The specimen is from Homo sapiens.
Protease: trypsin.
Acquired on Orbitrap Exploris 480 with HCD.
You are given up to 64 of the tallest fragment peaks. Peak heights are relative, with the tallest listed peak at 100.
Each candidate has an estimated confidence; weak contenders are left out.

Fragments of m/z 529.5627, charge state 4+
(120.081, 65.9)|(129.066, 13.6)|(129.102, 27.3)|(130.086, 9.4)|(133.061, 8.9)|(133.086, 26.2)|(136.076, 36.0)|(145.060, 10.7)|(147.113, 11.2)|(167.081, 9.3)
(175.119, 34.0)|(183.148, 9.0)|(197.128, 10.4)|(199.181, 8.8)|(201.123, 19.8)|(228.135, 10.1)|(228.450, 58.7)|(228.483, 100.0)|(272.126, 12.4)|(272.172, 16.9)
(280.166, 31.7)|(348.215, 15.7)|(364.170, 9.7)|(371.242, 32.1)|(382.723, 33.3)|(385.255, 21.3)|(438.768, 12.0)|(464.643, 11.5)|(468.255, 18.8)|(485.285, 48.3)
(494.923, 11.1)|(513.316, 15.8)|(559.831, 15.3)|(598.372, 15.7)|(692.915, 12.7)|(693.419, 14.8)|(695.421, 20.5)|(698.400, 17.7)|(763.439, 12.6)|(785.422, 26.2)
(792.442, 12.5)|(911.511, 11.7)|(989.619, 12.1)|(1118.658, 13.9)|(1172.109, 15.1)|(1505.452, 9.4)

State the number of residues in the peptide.
Residue count: 19.

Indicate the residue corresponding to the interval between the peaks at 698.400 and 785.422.
Here the gap is 87.022, a match for serine (S) with its residue mass of 87.032.

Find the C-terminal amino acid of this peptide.
R, that is, arginine.

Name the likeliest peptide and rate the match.
KGHVLLDLLEVLSGQQLPR
How sure: confident

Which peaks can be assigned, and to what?
175.119  y1
272.172  y2
385.255  y3
438.768  b8^2
513.316  y4
559.831  b10^2
698.400  y6
763.439  b7
785.422  y7
989.619  b9
1118.658  b10